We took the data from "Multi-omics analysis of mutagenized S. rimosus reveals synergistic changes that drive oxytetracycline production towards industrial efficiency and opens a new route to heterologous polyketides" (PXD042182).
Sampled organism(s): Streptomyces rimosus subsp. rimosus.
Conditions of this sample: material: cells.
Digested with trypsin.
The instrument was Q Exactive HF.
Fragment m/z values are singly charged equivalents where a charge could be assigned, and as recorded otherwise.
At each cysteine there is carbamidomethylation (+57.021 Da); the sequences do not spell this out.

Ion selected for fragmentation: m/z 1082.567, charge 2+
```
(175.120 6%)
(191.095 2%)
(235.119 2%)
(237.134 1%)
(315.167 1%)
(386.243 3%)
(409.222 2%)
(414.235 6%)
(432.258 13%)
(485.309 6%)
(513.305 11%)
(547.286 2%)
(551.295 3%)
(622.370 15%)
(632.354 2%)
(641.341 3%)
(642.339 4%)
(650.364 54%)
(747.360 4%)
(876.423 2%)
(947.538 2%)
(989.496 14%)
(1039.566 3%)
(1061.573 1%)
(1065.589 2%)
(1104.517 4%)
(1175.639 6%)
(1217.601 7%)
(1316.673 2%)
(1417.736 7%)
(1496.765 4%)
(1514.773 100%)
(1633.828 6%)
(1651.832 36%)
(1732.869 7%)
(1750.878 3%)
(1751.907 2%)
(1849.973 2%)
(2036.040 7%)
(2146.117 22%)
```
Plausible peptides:
  KGEVVHPTVIDIEAEDKER - 0.99
Formula: C93H154N26O33; Theoretical neutral mass: 2163.1172 Da; Explained intensity: 87%; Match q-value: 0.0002; Source protein: DNA gyrase subunit B (gyrBR2, A0ABY3Z3I6); Position in protein: 275-293; Observed mass: 2163.119 Da
Matched peaks:
m/z 175.12: y1
m/z 432.26: y3
m/z 547.29: y4
m/z 747.36: y6
m/z 989.50: y8
m/z 1104.52: y9
m/z 1217.60: y10
m/z 1316.67: y11
m/z 1417.74: y12
m/z 1514.77: y13
m/z 1651.83: y14
m/z 1849.97: y16
m/z 2036.04: y18
m/z 315.17: b3
m/z 414.24: b4
m/z 513.31: b5
m/z 650.36: b6
m/z 947.54: b9
m/z 1175.64: b11
m/z 1732.87: b16
m/z 1496.77: y13-H2O
m/z 1633.83: y14-H2O
m/z 632.35: b6-H2O
m/z 386.24: a4
m/z 485.31: a5
m/z 622.37: a6
m/z 235.12: HP internal
m/z 237.13: VH internal